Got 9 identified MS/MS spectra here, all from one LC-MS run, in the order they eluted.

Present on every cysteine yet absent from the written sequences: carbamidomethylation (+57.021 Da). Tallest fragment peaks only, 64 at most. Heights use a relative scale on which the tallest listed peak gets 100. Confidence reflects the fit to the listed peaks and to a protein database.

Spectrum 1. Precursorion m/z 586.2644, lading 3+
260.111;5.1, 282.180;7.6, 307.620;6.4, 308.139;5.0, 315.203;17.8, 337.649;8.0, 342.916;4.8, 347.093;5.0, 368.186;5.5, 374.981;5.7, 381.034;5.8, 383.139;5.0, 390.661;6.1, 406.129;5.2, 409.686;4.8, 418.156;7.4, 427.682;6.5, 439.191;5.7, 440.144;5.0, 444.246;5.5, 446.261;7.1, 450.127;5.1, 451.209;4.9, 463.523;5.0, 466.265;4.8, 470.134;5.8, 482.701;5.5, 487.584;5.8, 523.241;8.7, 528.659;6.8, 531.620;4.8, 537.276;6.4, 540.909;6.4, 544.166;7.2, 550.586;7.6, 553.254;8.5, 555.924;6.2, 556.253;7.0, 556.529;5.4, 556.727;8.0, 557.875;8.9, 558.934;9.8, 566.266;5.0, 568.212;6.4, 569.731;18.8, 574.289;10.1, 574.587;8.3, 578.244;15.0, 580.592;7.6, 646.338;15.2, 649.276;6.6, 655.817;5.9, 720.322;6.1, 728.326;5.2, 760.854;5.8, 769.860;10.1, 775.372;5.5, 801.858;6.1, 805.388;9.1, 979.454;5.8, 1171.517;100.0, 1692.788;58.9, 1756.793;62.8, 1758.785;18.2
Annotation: 315.203 = y3 +APK | 444.246 = y4 +E | 646.338 = y6 +TT | 775.372 = y7 +E | 769.860 = y14 2+ | 805.388 = y15 2+ +A | 390.661 = b7 2+ | 760.854 = y14-H2O 2+ | 568.212 = b5-H2O | 482.701 = b9-H2O 2+ | 580.592 = parent-NH3 3+ | 1756.793 = parent
Rank 1: M[Oxidation]ATEHHGTTETTEAPK, 0.90
Precursor error: -1.1 ppm; Bonds covered: 7 of 15; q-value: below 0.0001; Protein: ATP synthase subunit b (atpF, A0A0H3C3F7)

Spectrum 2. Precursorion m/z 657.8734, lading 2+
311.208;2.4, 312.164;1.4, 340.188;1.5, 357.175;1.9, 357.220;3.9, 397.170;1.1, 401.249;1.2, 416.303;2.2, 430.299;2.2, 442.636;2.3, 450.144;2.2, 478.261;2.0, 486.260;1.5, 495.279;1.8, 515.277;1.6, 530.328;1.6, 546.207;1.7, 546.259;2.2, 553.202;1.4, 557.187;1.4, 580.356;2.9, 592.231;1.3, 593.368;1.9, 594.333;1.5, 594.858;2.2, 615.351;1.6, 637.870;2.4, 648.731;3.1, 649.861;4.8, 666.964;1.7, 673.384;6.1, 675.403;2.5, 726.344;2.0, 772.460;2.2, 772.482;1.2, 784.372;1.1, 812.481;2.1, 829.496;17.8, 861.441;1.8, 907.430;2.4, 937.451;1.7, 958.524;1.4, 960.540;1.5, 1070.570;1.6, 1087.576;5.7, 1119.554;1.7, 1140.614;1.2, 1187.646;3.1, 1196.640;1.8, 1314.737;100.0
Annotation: 416.303 = y3 +LKR | 772.460 = y6 +VQE | 829.496 = y7 +G | 958.524 = y8 +E | 1087.576 = y9 +E | 357.220 = b3 +KVE | 486.260 = b4 +E | 1140.614 = b10 | 340.188 = b3-NH3 | 1314.737 = parent
Rank 1: KVEEGVQELKR, 0.99
Precursor error: +1.5 ppm; Bonds covered: 6 of 10; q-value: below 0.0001; Protein: Zinc metalloprotease (CCNA_01955, A0A0H3C7U4)

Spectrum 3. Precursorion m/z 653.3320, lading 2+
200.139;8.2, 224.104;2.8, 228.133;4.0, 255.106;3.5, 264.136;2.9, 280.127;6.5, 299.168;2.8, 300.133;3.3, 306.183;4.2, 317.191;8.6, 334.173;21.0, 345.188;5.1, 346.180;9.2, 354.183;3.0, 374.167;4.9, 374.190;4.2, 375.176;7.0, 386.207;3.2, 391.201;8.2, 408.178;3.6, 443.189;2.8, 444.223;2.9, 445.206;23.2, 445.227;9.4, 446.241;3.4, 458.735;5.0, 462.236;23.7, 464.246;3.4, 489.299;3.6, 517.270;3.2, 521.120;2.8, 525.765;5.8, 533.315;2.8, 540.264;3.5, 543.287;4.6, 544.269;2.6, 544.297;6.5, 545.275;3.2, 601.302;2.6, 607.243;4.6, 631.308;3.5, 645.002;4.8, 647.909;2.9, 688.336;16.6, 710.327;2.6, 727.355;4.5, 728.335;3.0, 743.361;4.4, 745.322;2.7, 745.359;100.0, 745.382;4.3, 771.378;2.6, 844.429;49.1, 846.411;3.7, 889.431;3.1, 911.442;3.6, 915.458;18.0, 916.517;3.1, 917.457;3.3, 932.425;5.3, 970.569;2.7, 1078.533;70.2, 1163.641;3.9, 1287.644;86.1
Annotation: 317.191 = y3 +AAR | 446.241 = y4 +E | 517.270 = y5 +A | 631.308 = y6 +N | 688.336 = y7 +G | 745.359 = y8 +G | 844.429 = y9 +V | 915.458 = y10 +A | 1078.533 = y11 +Y | 228.133 = b2 +QV | 391.201 = b3 +Y | 462.236 = b4 +A | 727.355 = y8-H2O | 728.335 = y8-NH3 | 374.167 = b3-NH3 | 444.223 = b4-H2O | 445.206 = b4-NH3 | 543.287 = b5-H2O | 544.269 = b5-NH3 | 601.302 = b6-NH3 | 771.378 = b8-H2O | 200.139 = a2 | 334.173 = VYA internal
Rank 1: QVYAVGGNAEAAR, 0.99
Precursor error: +1.6 ppm; Bonds covered: 9 of 12; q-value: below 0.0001; Protein: Inositol ABC transport system, permease protein IatP (iatP, A0A0H3C5V7)

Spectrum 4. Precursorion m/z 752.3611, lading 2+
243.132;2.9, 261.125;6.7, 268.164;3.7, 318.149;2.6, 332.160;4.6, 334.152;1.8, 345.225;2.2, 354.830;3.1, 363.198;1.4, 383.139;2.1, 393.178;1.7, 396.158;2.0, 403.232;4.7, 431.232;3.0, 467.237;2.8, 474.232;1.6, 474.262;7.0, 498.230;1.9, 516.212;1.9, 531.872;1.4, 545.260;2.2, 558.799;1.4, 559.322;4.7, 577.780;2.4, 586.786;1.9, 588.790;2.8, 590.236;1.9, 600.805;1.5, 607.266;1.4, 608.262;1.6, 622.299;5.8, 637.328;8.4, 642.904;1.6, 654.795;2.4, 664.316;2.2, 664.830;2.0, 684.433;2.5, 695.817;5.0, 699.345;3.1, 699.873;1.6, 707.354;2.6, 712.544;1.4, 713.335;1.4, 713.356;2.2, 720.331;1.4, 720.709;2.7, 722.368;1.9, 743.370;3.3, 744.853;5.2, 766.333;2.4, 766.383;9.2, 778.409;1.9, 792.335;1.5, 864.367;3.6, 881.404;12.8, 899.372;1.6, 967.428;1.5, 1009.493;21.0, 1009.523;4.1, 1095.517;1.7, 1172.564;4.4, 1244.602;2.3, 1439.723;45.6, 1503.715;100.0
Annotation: 345.225 = y3 +VAR | 474.262 = y4 +E | 637.328 = y5 +Y | 766.383 = y6 +E | 881.404 = y7 +D | 1009.493 = y8 +K | 1172.564 = y9 +Y | 586.786 = y9 2+ | 622.299 = y10 2+ +A | 695.817 = y11 2+ +M[Oxidation] | 261.125 = b2 +LM[Oxidation] | 332.160 = b3 +A | 864.367 = y7-NH3 | 577.780 = y9-H2O 2+ | 268.164 = b3-CH4SO | 559.322 = b5-CH4SO | 720.331 = b6-H2O | 743.370 = parent-H2O 2+ | 1503.715 = parent
Rank 1: LM[Oxidation]AYKDEYEVAR, 0.99
Precursor error: +0.1 ppm; Bonds covered: 9 of 11; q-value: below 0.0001; Protein: 2-oxoacid ferredoxin oxidoreductase Vor (vor, A0A0H3CCR2)

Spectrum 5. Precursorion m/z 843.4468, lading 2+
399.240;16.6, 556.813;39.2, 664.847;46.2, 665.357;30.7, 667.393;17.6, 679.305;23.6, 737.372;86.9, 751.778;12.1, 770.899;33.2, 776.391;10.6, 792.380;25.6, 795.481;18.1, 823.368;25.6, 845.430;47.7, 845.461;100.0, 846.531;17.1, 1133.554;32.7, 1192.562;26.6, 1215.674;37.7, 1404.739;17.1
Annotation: 667.393 = y6 | 795.481 = y7 +K | 1215.674 = y11 | 737.372 = y13 2+ +EE | 776.391 = b7 | 1133.554 = b10 +DKN | 399.240 = KNGV internal
Rank 1: VIEEGFTDKNGVLHK, 0.90
Precursor error: +0.4 ppm; Bonds covered: 6 of 14; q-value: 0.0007; Protein: K(+)-insensitive pyrophosphate-energized proton pump (hppA, Q9A8J0)

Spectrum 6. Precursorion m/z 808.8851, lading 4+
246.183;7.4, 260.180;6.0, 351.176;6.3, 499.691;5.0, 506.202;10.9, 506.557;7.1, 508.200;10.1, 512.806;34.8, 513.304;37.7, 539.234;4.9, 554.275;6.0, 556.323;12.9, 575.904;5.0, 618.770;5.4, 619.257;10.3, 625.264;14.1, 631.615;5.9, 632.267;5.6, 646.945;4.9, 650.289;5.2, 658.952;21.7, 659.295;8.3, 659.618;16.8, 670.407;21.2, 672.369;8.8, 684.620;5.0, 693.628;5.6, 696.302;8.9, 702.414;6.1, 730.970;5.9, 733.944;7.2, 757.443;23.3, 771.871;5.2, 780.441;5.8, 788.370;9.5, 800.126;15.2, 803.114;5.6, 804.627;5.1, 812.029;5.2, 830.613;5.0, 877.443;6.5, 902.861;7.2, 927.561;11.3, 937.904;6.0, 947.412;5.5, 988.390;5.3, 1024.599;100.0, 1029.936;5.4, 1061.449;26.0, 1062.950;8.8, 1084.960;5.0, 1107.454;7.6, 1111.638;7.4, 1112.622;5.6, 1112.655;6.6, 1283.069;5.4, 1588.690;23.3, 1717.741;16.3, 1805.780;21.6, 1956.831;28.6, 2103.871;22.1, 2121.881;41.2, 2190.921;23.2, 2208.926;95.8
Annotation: 246.183 = y2 +VK | 670.407 = y6 | 757.443 = y7 +S | 927.561 = y9 +GL | 1024.599 = y10 +P | 512.806 = y10 2+ | 1111.638 = y11 +S | 556.323 = y11 2+ | 877.443 = y27 3+ | 506.202 = b4 | 506.557 = b15 3+ | 1588.690 = b16 +A | 1717.741 = b17 +E | 2121.881 = b21 | 1061.449 = b21 2+ | 2208.926 = b22 +S | 937.904 = b19-NH3 2+ | 2103.871 = b21-H2O | 2190.921 = b22-H2O | 804.627 = parent-NH3 4+ | 513.304 = y10 2+ iso1
Rank 1: M[Oxidation]RSDPAHSAHEGPAGAESSTESPGLSPVLDVK, 0.90
Precursor error: +0.3 ppm; Bonds covered: 11 of 31; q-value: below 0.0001; Protein: Ribosomal silencing factor RsfS (rsfS, A0A0H3CCI2)

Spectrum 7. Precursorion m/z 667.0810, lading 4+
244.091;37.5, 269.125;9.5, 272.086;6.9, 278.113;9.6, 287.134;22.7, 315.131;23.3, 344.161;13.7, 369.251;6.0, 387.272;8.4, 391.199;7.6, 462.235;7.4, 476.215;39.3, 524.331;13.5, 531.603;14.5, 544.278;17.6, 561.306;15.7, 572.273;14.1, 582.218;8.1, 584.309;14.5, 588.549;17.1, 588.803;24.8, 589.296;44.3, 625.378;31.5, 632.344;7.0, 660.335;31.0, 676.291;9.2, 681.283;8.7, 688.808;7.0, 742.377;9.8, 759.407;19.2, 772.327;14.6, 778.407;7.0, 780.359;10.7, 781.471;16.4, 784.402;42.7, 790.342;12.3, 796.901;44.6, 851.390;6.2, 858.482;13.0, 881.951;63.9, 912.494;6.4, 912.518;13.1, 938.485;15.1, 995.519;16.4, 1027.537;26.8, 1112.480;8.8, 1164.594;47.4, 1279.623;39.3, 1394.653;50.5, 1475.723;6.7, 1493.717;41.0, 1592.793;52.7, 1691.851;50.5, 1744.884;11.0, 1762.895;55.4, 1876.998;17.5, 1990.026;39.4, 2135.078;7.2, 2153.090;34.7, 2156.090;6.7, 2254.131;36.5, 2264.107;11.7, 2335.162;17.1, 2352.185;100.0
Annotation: 387.272 = y3 +VIR | 524.331 = y4 +H | 625.378 = y5 +T | 781.471 = y7 +GV | 912.518 = y8 +M | 1027.537 = y9 +D | 1164.594 = y10 +H | 1279.623 = y11 +D | 1394.653 = y12 +D | 1493.717 = y13 +V | 1592.793 = y14 +V | 796.901 = y14 2+ | 531.603 = y14 3+ | 1691.851 = y15 +V | 1762.895 = y16 +A | 881.951 = y16 2+ | 938.485 = y17 2+ +L | 1990.026 = y18 +N | 995.519 = y18 2+ | 2153.090 = y19 +Y | 2254.131 = y20 +T | 784.402 = y21 3+ +P | 244.091 = b3 +ADG | 315.131 = b4 +A | 676.291 = b7 +PTY | 790.342 = b8 +N | 1475.723 = y13-H2O | 1744.884 = y16-H2O | 2135.078 = y19-H2O | 772.327 = b8-H2O | 287.134 = a4 | 278.113 = YN internal | 369.251 = AVVV internal | 391.199 = YNL internal | 462.235 = YNLA internal | 476.215 = PTYN internal | 589.296 = PTYNL internal | 660.335 = PTYNLA internal
Rank 1: ADGAPTYNLAVVVDDHDMGVTHVIR, 0.99
Precursor error: -0.6 ppm; Bonds covered: 19 of 24; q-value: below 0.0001; Protein: Glutamate--tRNA ligase (gltX, Q9A721)

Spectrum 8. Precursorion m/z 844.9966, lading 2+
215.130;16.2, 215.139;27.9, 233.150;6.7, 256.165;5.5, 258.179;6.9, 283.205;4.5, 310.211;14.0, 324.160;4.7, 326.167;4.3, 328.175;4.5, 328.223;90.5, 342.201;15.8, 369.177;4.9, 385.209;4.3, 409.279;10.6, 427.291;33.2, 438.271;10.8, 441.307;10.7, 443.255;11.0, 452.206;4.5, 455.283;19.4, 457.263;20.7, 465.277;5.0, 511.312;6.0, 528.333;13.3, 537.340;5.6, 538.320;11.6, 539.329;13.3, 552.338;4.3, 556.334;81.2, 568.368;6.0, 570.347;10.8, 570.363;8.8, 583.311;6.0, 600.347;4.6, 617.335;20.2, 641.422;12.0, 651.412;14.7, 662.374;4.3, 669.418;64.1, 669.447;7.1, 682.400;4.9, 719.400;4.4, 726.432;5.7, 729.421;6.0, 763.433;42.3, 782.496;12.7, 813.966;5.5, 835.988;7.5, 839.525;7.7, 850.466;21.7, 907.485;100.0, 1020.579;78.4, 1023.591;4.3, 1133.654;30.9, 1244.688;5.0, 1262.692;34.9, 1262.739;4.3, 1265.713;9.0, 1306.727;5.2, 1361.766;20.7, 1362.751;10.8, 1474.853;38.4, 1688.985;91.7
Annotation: 438.271 = y3 +YKK | 537.340 = y4 +V | 763.433 = y6 +PE | 850.466 = y7 +S | 907.485 = y8 +G | 1020.579 = y9 +I | 1133.654 = y10 +I | 1262.692 = y11 +E | 1361.766 = y12 +V | 1474.853 = y13 +L | 215.139 = b2 +TL | 328.223 = b3 +L | 427.291 = b4 +V | 556.334 = b5 +E | 669.418 = b6 +I | 782.496 = b7 +I | 839.525 = b8 +G | 258.179 = y2-NH3 | 1244.688 = y11-H2O | 729.421 = y13-NH3 2+ | 310.211 = b3-H2O | 409.279 = b4-H2O | 538.320 = b5-H2O | 651.412 = b6-H2O | 641.422 = a6 | 835.988 = parent-H2O 2+ | 1688.985 = parent | 342.201 = LVE internal | 455.283 = LLVE internal
Rank 1: TLLVEIIGSPEVYKK, 0.99
Precursor error: +1.6 ppm; Bonds covered: 10 of 14; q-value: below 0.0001; Protein: Ferritin-like superfamily protein (CCNA_03593, A0A0H3CDI1)

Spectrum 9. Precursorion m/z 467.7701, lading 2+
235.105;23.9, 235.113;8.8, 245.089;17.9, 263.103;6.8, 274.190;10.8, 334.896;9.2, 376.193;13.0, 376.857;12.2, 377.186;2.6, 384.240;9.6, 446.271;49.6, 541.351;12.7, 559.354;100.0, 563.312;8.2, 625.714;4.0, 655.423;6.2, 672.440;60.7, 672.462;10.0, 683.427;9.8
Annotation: 446.271 = y4 | 559.354 = y5 +I | 672.440 = y6 +L | 263.103 = b2 +DF | 541.351 = y5-H2O | 245.089 = b2-H2O | 235.105 = a2
Rank 1: DFLISALR, 0.90
Precursor error: -2.9 ppm; Bonds covered: 3 of 7; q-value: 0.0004; Protein: Conserved hypothetical membrane protein (CCNA_02984, A0A0H3CDL6)

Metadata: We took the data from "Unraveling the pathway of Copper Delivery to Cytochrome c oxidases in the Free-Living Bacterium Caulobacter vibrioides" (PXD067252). Taxon: Caulobacter vibrioides NA1000. Recorded for this sample: strain: NA1000; material: whole cells. enzyme=trypsin. The measurements were made on timsTOF Pro.